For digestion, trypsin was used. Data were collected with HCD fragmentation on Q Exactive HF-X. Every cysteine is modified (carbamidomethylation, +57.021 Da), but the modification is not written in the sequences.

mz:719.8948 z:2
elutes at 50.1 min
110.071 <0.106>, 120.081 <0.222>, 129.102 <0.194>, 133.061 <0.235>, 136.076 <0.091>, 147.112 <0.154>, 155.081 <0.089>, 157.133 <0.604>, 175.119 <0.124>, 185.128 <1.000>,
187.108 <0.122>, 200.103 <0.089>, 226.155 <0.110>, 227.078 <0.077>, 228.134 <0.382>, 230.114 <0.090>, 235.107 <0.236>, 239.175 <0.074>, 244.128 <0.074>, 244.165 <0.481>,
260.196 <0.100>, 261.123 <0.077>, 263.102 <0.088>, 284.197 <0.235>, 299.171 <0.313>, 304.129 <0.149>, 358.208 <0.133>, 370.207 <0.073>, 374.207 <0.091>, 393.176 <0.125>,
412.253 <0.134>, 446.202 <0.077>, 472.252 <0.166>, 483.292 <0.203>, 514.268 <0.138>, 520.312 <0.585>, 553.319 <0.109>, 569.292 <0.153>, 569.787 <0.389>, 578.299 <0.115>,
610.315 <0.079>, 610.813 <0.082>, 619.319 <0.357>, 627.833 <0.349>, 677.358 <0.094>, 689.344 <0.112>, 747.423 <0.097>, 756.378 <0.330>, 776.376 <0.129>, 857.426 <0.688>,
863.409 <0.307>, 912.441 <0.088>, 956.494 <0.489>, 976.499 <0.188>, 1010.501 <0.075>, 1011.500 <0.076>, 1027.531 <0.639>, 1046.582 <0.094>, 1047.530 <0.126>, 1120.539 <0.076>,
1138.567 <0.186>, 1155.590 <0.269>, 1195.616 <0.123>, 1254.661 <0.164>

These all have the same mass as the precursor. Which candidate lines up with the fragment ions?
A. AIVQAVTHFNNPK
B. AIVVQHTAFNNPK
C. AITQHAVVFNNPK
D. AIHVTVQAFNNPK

Choice A, AIVQAVTHFNNPK. Ion matches (b and y): 19 for A, 12 for B, 9 for C and 9 for D.

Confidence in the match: 0.99
Interpreted peaks: [(147.112, "y1"), (244.165, "y2"), (358.208, "y3"), (472.252, "y4"), (619.319, "y5"), (756.378, "y6"), (857.426, "y7"), (956.494, "y8"), (1027.531, "y9"), (514.268, "y9²⁺"), (1155.590, "y10"), (578.299, "y10²⁺"), (1254.661, "y11"), (627.833, "y11²⁺"), (185.128, "b2"), (284.197, "b3"), (412.253, "b4"), (483.292, "b5"), (1195.616, "b11"), (129.102, "y1-H2O"), (226.155, "y2-H2O"), (1010.501, "y9-NH3"), (1138.567, "y10-NH3"), (569.292, "y10-H2O²⁺"), (569.787, "y10-NH3²⁺"), (157.133, "a2"), (200.103, "internal QA"), (228.134, "internal VQ"), (299.171, "internal VQA"), (110.071, "immonium H"), (120.081, "immonium F"), (1011.500, "y9-NH3 iso1")]